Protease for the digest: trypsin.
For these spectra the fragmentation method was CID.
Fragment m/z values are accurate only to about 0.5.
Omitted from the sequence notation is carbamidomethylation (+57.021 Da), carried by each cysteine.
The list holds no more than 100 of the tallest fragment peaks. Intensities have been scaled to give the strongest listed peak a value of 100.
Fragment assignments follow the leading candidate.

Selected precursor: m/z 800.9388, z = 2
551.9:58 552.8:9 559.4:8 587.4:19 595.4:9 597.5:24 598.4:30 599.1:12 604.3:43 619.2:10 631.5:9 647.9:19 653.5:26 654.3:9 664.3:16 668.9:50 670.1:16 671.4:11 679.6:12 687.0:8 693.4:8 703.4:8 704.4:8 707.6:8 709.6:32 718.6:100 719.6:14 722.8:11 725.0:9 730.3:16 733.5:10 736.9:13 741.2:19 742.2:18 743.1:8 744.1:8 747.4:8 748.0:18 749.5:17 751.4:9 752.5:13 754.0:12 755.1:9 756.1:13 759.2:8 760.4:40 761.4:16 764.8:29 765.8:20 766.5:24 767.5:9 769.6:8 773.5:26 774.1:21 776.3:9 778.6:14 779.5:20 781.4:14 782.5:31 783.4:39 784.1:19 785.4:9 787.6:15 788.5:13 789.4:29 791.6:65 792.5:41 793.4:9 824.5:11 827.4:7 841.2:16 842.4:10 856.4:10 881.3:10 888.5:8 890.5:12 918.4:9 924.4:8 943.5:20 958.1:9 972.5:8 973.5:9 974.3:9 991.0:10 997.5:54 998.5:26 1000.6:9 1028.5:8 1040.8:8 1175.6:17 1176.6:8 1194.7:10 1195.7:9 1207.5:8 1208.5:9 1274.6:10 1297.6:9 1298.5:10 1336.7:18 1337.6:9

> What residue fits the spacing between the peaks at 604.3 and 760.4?
Peak-to-peak difference 156.1; matches arginine (R), residue mass 156.1.

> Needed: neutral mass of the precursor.
In daltons, 1599.863, from (m/z − 1.00728) × 2.

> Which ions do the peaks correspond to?
- y5, 604.3
- y6 +R, 760.4
- y8 +NV, 973.5
- y10 +DS, 1175.6
- y11 +V, 1274.6
- b9, 997.5
- b11 +PL, 1207.5
- b12 +E, 1336.7
- b12++, 668.9
- b13++ +V, 718.6
- prec-H2O++, 791.6
- y6 isotope, 761.4
- b9 isotope, 998.5
- y10 isotope, 1176.6
- b12 isotope, 1337.6

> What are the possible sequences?
* VNLVDSNVRPLEVF [99%]

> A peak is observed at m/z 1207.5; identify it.
m/z: 1207.5 | Ion: b11 | Description: the first 11 residues (VNLVDSNVRPL), charge 1+

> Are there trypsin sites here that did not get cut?
No site was missed.

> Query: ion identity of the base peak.
The identity of the m/z 718.6 peak is b13++: the first 13 residues (VNLVDSNVRPLEV), charge 2+.